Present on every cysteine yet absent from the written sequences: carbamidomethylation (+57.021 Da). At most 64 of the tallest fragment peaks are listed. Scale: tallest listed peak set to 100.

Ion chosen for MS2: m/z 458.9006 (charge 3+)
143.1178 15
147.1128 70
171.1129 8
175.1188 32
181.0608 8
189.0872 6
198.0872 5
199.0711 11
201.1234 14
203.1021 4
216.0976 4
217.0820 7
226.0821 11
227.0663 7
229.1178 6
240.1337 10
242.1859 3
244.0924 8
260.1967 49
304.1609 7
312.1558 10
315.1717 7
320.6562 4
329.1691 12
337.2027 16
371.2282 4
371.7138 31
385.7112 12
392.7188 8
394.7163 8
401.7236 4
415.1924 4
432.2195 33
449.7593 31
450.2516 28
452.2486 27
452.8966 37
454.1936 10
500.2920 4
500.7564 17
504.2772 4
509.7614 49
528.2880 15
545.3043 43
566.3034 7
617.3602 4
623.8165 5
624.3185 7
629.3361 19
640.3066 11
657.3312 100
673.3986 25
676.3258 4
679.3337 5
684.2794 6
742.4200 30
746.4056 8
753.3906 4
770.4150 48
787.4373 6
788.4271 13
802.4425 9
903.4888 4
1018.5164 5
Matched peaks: 175.1188 is y1; 216.0976 is a2; 226.0821 is b2-H2O; 227.0663 is b2-NH3; 244.0924 is b2; 304.1609 is y2; 337.2027 is y5++; 371.2282 is internal Q(deam)KI; 392.7188 is y6-H2O++; 401.7236 is y6++; 415.1924 is y3-NH3; 432.2195 is y3; 452.2486 is y7++; 452.8966 is precursor-H2O+++; 454.1936 is b4-H2O; 500.7564 is y8-H2O++; 509.7614 is y8++; 545.3043 is y4; 566.3034 is y9++; 623.8165 is y10++; 624.3185 is y10++ iso1; 673.3986 is y5; 684.2794 is b6-H2O; 802.4425 is y6; 903.4888 is y7; 1018.5164 is y8
Rank 1: QDIDTQ(deam)KIQER, probability 99%
Modified residues: deamidation on Q6
Elemental formula: C56H95N17O23
Theoretical neutral mass: 1373.6787 Da
Mass error: +0.9 ppm
Protein's organism: Homo sapiens

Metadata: The sample analysed here came from Homo sapiens. Crosslinking mass spectrometry of purified recombinant human MRE11-RAD50-NBS1 (MRN) complex bound to DNA in the presence of ATM, to support cryo-EM structural models of DNA end sensing. One crosslinked gel sample was injected twice with two stepped collision energy settings. The digesting enzyme was trypsin. Data acquired on Orbitrap Exploris 480. Fragment peaks have been charge-reduced to 1+ wherever their charge could be determined.